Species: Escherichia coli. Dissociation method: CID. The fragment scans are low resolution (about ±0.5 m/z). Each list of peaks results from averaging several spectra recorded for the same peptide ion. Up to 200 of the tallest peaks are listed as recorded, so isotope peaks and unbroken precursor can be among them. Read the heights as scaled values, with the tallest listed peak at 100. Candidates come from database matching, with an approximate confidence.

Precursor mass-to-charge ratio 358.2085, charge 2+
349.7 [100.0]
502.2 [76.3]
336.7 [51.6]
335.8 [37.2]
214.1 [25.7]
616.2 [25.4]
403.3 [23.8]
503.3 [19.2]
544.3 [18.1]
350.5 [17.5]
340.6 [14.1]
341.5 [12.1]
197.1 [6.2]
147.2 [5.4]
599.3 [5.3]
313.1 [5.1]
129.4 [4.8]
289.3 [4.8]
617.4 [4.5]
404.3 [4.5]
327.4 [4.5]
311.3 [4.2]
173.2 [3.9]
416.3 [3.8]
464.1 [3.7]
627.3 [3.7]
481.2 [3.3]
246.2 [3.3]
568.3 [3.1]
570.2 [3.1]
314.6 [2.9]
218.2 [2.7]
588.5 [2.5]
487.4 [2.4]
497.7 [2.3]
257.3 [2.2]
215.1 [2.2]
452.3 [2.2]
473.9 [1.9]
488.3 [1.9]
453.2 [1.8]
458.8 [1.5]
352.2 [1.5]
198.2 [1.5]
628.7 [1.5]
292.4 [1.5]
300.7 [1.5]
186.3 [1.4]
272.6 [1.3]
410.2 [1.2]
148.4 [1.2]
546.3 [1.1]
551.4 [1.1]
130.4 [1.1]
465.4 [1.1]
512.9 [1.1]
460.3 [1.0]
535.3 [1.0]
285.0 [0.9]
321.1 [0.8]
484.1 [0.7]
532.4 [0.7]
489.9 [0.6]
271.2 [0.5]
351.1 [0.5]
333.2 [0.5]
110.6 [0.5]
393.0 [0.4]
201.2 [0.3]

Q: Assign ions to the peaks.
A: y1 147.2, y2 218.2, y3 289.3, y4 403.3, y5 502.2, y6 616.2, b2 214.1, b3 313.1, y6-NH3 599.3, b2-NH3 197.1, b5-NH3 481.2, y4 isotope 404.3, y5 isotope 503.3

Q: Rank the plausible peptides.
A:
  VNVNAAK: 0.99

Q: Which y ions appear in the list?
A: y1, y2, y3, y4, y5 and y6.

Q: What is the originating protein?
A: Multidrug resistance protein MdtF (mdtF, P37637), residues 727 to 733.

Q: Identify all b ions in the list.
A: b2 and b3.